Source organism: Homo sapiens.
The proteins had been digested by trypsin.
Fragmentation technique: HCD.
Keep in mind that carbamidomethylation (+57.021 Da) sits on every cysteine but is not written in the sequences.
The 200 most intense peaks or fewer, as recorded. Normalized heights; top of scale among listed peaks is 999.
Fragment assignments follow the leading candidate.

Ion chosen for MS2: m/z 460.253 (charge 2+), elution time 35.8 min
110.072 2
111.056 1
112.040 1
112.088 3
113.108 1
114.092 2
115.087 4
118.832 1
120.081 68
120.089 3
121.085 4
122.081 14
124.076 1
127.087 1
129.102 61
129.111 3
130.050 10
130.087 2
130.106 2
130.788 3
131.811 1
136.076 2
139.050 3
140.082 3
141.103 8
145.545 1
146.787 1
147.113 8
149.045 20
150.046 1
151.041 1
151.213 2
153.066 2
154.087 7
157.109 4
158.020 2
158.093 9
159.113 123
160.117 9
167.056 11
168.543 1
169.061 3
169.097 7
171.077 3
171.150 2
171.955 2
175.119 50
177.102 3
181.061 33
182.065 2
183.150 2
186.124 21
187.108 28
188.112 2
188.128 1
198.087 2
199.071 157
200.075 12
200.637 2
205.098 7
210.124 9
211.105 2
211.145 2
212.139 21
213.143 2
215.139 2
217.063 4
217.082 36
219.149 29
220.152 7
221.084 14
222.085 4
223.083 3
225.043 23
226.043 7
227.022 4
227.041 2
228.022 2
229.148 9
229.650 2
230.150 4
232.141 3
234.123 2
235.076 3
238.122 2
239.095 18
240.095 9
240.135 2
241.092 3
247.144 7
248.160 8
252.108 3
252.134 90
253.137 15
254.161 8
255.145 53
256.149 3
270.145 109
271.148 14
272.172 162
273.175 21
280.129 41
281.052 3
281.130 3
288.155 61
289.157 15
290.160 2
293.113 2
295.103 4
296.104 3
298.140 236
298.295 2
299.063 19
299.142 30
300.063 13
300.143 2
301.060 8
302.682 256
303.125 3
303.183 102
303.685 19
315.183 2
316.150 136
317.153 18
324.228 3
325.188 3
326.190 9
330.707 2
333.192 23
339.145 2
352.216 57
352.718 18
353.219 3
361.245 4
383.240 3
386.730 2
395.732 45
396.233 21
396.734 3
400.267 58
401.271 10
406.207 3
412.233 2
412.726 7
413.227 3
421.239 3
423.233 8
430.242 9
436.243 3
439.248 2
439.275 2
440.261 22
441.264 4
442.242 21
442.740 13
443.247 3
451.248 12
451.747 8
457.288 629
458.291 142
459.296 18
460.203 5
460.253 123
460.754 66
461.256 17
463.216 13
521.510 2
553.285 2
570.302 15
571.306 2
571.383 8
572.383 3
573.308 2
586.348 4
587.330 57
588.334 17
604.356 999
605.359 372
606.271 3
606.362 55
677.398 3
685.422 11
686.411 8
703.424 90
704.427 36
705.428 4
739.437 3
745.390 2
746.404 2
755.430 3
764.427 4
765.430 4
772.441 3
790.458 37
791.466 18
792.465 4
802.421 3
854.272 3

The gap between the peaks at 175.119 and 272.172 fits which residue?
Peak-to-peak difference 97.053; matches proline (P), residue mass 97.053.

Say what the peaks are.
y1 (175.119) | y2 (272.172) | y3 (400.267) | y4 (457.288) | y4++ (229.148) | y5 (604.356) | y5++ (302.682) | y6 (703.424) | y6++ (352.216) | y7 (790.458) | y7++ (395.732) | b1 (130.050) | b2 (217.082) | b3 (316.150) | b4 (463.216) | b7 (745.390) | y1-H2O (157.109) | y1-NH3 (158.093) | y2-H2O (254.161) | y2-NH3 (255.145) | y3-NH3 (383.240) | y4-H2O (439.275) | y4-NH3 (440.261) | y5-NH3 (587.330) | y7-H2O (772.441) | y7-H2O++ (386.730) | b2-H2O (199.071) | b3-H2O (298.140) | a3 (288.155) | parent-H2O++ (451.248) | parent++ (460.253) | int SV-CO (159.113) | int SV-H2O (169.097) | int FG-CO (177.102) | int GK (186.124) | int SV (187.108) | int FG (205.098) | int VF-CO (219.149) | int VF (247.144) | int FGK (333.192) | int FGKP (430.242) | imm. R-NH3 (112.088) | imm. F (120.081) | imm. F 13C (121.085) | int SV-CO 13C (160.117) | int SV 13C (188.112) | b2-H2O 13C (200.075) | int VF-CO 13C (220.152) | y4++ 13C (229.650) | y2-NH3 13C (256.149) | y2 13C (273.175) | a3 13C (289.157) | a3 13C2 (290.160) | b3-H2O 13C (299.142) | b3-H2O 13C2 (300.143) | y5++ 13C (303.183) | y5++ 13C2 (303.685) | b3 13C (317.153) | y6++ 13C (352.718) | y6++ 13C2 (353.219) | y7++ 13C (396.233) | y7++ 13C2 (396.734) | y3 13C (401.271) | y4-NH3 13C (441.264) | parent-H2O++ 13C (451.747) | y4 13C (458.291) | y4 13C2 (459.296) | parent++ 13C (460.754) | parent++ 13C2 (461.256) | y5-NH3 13C (588.334) | y5 13C (605.359) | y5 13C2 (606.362) | y6 13C (704.427) | y6 13C2 (705.428) | y7 13C (791.466) | y7 13C2 (792.465)

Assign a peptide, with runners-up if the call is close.
[Acetyl]-SSVFGKPR
Assignment confidence: high

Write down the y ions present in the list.
y1, y2, y3, y4, y5, y6 and y7.

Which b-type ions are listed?
b1, b2, b3, b4 and b7.